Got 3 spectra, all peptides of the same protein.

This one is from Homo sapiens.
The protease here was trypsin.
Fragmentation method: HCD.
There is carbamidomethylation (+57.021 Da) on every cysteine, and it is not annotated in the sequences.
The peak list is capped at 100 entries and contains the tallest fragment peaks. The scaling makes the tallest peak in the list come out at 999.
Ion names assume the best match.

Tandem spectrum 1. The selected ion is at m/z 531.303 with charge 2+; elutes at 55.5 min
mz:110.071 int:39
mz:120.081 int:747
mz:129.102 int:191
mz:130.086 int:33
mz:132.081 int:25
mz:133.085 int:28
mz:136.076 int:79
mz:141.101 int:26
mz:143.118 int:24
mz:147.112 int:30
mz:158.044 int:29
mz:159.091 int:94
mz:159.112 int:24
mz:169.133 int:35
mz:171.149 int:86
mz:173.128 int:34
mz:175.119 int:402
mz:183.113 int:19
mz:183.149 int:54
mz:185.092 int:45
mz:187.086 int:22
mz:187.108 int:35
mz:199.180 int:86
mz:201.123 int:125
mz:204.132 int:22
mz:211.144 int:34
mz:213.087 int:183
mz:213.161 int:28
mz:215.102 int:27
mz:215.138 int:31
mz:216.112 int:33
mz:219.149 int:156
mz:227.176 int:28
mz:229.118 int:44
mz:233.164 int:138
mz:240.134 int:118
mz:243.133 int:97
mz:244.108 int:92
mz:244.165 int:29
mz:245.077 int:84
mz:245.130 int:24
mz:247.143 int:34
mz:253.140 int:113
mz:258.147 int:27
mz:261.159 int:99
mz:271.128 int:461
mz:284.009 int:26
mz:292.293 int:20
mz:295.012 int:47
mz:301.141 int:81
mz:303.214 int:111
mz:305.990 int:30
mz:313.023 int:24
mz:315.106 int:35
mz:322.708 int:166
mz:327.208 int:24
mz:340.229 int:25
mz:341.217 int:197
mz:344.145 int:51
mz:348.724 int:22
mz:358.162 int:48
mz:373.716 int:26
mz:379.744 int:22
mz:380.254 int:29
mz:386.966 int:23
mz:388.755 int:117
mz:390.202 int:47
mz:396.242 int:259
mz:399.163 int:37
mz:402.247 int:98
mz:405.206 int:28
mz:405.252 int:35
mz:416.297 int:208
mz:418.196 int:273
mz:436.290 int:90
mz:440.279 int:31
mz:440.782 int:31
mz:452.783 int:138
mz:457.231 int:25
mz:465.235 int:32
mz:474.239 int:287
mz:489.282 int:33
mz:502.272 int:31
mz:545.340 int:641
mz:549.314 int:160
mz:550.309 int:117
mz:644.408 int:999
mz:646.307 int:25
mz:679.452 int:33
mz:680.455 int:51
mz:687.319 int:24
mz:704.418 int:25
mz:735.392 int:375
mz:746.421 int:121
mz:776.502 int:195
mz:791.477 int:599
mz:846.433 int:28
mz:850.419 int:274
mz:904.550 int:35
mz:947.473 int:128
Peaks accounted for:
120.081  imm(F)
158.044  b1
175.119  y1
201.123  VE-CO internal
219.149  FV-CO internal
229.118  VE internal
233.164  LF-CO internal
243.133  a2
247.143  FV internal
261.159  LF internal
271.128  b2
303.214  y2
322.708  y5++
390.202  a3
396.242  y6++
416.297  y3
418.196  b3
452.783  y7++
545.340  y4
644.408  y5
646.307  b5
791.477  y6
Shortlist:
- (ac)-DLFVELKR, almost certain, 99%

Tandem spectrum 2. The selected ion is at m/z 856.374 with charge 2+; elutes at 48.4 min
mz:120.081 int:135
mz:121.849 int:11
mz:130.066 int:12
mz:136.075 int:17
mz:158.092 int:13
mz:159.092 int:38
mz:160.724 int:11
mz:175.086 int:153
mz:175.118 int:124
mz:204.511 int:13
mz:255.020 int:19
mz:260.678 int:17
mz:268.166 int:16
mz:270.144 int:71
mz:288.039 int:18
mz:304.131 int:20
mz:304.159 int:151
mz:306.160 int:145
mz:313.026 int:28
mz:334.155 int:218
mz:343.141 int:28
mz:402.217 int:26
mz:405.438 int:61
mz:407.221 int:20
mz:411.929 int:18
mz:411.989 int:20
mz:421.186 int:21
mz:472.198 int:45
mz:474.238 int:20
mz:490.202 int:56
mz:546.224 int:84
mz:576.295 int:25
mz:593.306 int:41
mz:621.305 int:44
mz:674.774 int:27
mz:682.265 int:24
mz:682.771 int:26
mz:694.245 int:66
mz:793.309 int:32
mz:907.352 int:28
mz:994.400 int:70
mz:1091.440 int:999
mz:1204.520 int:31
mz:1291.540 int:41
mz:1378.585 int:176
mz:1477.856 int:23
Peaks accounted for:
120.081  imm(F)
158.092  y1-NH3
159.092  imm(W)
175.118  y1
304.159  y2
306.160  a2
334.155  b2
421.186  b3
490.202  b4-H2O
546.224  y9++
593.306  a5
621.305  b5
694.245  y5
793.309  y6
907.352  y7
994.400  y8
1091.440  y9
1204.520  y10
1291.540  y11
1378.585  y12
Shortlist:
- FWSSLPSNVCN(deam)DER, almost certain, 99%

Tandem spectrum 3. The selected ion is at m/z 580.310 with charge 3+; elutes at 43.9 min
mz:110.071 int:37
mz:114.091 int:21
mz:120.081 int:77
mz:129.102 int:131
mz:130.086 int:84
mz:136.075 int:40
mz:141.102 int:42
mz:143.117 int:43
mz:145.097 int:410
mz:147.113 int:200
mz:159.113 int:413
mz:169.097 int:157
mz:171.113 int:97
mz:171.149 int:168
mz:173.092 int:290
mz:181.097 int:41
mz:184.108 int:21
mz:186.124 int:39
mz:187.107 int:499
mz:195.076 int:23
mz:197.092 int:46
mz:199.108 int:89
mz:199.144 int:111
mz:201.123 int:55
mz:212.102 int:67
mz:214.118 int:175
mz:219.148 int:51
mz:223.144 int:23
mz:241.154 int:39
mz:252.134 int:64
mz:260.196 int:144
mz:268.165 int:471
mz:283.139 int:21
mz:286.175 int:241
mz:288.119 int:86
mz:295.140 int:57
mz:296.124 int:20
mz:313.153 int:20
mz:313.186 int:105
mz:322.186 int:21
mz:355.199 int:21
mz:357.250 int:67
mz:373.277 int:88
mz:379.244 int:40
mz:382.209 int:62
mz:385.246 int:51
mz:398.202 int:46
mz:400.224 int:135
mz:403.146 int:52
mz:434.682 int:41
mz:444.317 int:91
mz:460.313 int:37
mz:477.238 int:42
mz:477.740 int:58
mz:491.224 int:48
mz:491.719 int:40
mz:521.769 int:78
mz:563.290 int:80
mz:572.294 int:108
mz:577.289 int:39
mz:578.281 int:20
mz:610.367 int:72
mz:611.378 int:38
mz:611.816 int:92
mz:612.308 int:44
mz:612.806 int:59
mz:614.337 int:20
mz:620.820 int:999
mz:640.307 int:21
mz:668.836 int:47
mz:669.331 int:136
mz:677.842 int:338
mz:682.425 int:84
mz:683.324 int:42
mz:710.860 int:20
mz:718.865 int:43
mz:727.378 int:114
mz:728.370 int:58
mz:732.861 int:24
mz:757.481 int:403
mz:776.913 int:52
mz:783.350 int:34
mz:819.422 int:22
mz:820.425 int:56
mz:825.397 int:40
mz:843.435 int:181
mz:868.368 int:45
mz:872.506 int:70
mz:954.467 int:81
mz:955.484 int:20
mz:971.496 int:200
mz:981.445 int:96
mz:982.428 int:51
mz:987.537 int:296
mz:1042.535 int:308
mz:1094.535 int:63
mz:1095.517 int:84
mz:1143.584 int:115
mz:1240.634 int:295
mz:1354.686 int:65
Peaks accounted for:
110.071  imm(H)
129.102  y1-H2O
130.086  y1-NH3
145.097  TA-CO internal
147.113  y1
159.113  a2
169.097  b2-H2O
171.113  PT-CO internal
171.149  VV-CO internal
173.092  TA internal
181.097  PT-H2O internal
184.108  NP-CO internal
186.124  VN-CO internal
187.107  b2
199.108  PT internal
199.144  VV internal
212.102  NP internal
214.118  VN internal
260.196  y2
268.165  b3-H2O
286.175  b3
313.186  VVN internal
322.186  HAL internal
357.250  a4
373.277  y3
385.246  b4
444.317  y4
477.740  y8-NH3++
521.769  y9++
563.290  y10-H2O++
572.294  y10++
611.816  y11-H2O++
612.308  y11-NH3++
612.806  y11-NH3++ isotope
620.820  y11++
668.836  y12-H2O++
669.331  y12-NH3++
677.842  y12++
682.425  y6
718.865  y13-NH3++
727.378  y13++
776.913  y14++
820.425  y15++
954.467  y8-NH3
971.496  y8
1042.535  y9
1143.584  y10
1240.634  y11
1354.686  y12
Shortlist:
- VSVVNPTAQ(deam)CTHALLK, almost certain, 99%

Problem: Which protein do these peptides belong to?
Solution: Glypican-4 (GPC4, O75487).

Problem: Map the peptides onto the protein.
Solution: DLFVELKR (141-148), VSVVNPTAQCTHALLK (235-250), FWSSLPSNVCNDER (399-412).

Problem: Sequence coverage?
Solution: covered=38; length=556 residues; coverage=7%